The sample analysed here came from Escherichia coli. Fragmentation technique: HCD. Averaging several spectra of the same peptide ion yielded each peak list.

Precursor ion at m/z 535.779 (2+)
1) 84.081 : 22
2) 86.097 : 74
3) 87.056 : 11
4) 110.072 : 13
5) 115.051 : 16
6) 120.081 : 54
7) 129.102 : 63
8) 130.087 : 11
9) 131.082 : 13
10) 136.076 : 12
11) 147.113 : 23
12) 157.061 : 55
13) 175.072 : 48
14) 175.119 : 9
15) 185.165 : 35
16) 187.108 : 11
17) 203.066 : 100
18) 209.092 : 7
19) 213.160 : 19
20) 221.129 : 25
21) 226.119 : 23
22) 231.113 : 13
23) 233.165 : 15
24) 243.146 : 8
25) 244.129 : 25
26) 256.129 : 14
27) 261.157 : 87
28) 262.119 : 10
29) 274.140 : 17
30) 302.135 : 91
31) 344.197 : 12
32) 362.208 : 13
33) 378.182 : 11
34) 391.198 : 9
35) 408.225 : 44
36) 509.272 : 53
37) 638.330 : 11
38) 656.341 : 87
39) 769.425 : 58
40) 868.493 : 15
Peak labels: 84.081 [immonium K-NH3], 86.097 [immonium L/I], 87.056 [immonium N], 120.081 [immonium F], 129.102 [y1-H2O], 130.087 [y1-NH3], 147.113 [y1], 175.072 [a2], 185.165 [internal VL-CO], 203.066 [b2], 213.160 [internal VL], 243.146 [y2-H2O], 244.129 [y2-NH3], 261.157 [y2], 262.119 [internal FN], 274.140 [a3], 302.135 [b3], 344.197 [internal LFT-H2O], 362.208 [internal LFT], 391.198 [y3-NH3], 408.225 [y3], 509.272 [y4], 638.330 [y5-H2O], 656.341 [y5], 769.425 [y6], 868.493 [y7]
ID: SDVLFTFNK - 99%
Modified residues: none; Molecular formula: C50H75N11O15; Calculated mass: 1069.5444 Da; Backbone bonds with an ion: 7 of 8; Order not shown by the fragments: S1-D2